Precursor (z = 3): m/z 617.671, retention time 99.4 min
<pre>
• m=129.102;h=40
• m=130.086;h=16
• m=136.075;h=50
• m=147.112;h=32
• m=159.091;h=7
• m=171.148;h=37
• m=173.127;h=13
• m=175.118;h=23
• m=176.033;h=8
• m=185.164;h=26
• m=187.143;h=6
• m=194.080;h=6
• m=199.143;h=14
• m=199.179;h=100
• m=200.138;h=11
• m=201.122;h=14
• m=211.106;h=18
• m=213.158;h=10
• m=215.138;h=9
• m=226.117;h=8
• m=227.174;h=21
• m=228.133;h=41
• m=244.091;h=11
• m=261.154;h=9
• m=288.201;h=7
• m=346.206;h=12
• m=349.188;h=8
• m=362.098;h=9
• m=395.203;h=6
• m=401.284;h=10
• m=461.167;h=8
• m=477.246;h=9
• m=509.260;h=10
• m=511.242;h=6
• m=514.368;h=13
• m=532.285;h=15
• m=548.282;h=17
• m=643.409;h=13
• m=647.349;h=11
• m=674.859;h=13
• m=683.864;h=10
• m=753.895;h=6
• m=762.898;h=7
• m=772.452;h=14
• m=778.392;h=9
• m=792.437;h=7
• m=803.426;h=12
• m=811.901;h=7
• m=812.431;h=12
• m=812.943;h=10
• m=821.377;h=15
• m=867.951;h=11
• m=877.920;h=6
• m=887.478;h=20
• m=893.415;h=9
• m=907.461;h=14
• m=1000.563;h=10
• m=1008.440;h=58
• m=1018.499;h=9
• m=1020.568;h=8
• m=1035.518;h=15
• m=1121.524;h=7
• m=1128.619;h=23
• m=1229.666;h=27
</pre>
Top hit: VQVSAHTGALDEELLLR (high, 99%)
Modified residues: none; Chemical formula: C80H135N23O27; Theoretical neutral mass: 1849.9898 Da; Intensity explained: 30%; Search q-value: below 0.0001; From protein: E1 ubiquitin-activating enzyme (uba7, A0A671XK77); Location: 96-112; Species: Sparus aurata
Peaks accounted for:
mz,ion
175.118,y1
200.138,a2
211.106,b2-NH3
228.133,b2
288.201,y2
395.203,internal VSAH
401.284,y3
514.368,y4
643.409,y5
674.859,y12-H2O^2+
683.864,y12^2+
753.895,y14-H2O^2+
762.898,y14^2+
772.452,y6
803.426,y15-H2O^2+
812.431,y15^2+
867.951,y16-NH3^2+
887.478,y7
1000.563,y8
1128.619,y10
1229.666,y11

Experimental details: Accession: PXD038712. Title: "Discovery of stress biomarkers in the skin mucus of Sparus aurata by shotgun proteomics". This sample is of Sparus aurata origin. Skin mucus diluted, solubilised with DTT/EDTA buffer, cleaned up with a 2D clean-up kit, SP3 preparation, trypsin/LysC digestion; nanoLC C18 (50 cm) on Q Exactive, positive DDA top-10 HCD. Sample details: material: skin mucus; treatment: hypoxia. Digestion of the proteins employed trypsin. Instrument | Q Exactive.